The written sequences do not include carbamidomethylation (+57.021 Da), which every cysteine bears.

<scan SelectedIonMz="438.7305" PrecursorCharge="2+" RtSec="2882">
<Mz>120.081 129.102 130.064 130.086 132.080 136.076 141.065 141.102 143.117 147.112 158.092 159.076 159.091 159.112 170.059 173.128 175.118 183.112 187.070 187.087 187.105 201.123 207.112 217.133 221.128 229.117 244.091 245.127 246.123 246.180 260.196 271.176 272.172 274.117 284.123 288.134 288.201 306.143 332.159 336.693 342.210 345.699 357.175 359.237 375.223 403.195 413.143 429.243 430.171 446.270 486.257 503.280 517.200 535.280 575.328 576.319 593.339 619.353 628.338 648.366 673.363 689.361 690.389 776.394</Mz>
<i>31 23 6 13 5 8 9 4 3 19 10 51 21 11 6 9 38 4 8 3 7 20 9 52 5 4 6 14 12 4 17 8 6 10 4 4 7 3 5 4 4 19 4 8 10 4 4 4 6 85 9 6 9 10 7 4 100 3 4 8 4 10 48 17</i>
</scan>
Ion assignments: 175.118 y1, 288.201 y2, 359.237 y3, 446.270 y4, 593.339 y5, 690.389 y6, 345.699 y6²⁺, 187.070 b2, 284.123 b3, 158.092 y1-NH3, 271.176 y2-NH3, 342.210 y3-NH3, 429.243 y4-NH3, 575.328 y5-H2O, 673.363 y6-NH3, 336.693 y6-H2O²⁺, 159.076 a2, 217.133 int PF-CO, 245.127 int PF, 288.134 int FSA-H2O, 306.143 int FSA, 332.159 int PFS, 403.195 int APFS, 120.081 immonium F
Interpretation: DAPFSALR
Probability correct: 99%
Alternative assignments: none in contention
Theoretical neutral mass: 875.4501 Da
Bond coverage: 6 of 7
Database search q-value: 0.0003
Protein match: A-kinase anchoring protein 17A (Akap17a, A0AAA9WW07)
Residues: 63-70
Organism: Mus musculus

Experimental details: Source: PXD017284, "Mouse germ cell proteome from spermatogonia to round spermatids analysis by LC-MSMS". Taxonomy: Mus musculus. Sample conditions: material: male germ cells; fraction: fraction 2. The protein sample was treated with trypsin for digestion. The measurements used Q Exactive HF as the mass spectrometer and HCD for fragmentation.